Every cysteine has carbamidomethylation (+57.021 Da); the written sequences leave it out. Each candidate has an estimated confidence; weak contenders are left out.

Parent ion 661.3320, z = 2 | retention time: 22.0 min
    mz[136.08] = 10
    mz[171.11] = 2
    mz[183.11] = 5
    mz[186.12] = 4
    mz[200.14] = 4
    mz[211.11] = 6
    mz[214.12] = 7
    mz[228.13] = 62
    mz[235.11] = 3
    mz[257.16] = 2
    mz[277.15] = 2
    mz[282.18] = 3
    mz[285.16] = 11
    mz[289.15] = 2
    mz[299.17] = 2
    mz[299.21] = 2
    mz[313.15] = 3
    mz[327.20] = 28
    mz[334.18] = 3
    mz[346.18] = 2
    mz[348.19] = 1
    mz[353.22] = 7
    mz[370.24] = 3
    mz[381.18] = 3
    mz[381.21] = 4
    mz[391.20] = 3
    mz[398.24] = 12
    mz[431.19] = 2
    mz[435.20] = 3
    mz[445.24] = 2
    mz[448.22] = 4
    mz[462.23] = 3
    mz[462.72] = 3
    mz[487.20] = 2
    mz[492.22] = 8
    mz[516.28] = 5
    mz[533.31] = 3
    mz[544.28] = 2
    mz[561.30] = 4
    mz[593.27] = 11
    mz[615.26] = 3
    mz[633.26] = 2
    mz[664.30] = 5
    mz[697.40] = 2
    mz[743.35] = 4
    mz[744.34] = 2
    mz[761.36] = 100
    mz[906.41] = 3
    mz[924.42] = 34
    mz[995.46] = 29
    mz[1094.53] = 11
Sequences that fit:
- LNVAYPATGCQK - 0.99
Modifications: only the fixed ones; Calculated monoisotopic mass: 1320.6496 Da; Precursor mass error: -0.1 ppm; Matched intensity: 89%; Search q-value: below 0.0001; Protein match: 40S ribosomal protein S6 (NEZAVI_LOCUS6575, A0A9P0MML2); Residues: 3-14; Species: Nezara viridula; Measured neutral mass: 1320.649 Da
Labelled peaks:
y7+	761.36
b2+	228.13
y8+	924.42
y9+	995.46
b3+	327.20
b4+	398.24
y5+	593.27
int NVA	285.16
y10+	1094.53
immonium Y	136.08
y4+	492.22
int NV	214.12
b2-NH3+	211.11
y6+	664.30
b4-NH3+	381.21
int NVAY	448.22
a2+	200.14
y7-H2O+	743.35
b5+	561.30
int NV-CO	186.12
int PATGCQ	615.26
y8++	462.72
y7++	381.18
y8-H2O+	906.41
y3+	435.20
int VAY	334.18
int AY	235.11
a5+	533.31
a4+	370.24
b5-NH3+	544.28
int PATGC	487.20
y7-NH3+	744.34
int VA	171.11
y2-H2O+	257.16
a3+	299.21

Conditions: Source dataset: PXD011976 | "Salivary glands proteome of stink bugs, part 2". The biological source of the sample is Nezara viridula. Salivary glands from four mature females dissected, crushed and sonicated in extraction buffer; reduced, alkylated, cleaned up with a 2D Clean-Up Kit, digested in solution with trypsin; LC-MS/MS on Q Exactive Plus, positive ion mode. Sample details: material: salivary glands; sex and stage: mature female; extract: soluble protein extract, trypsin digest. Proteins were digested with trypsin. Source instrument: Q Exactive Plus.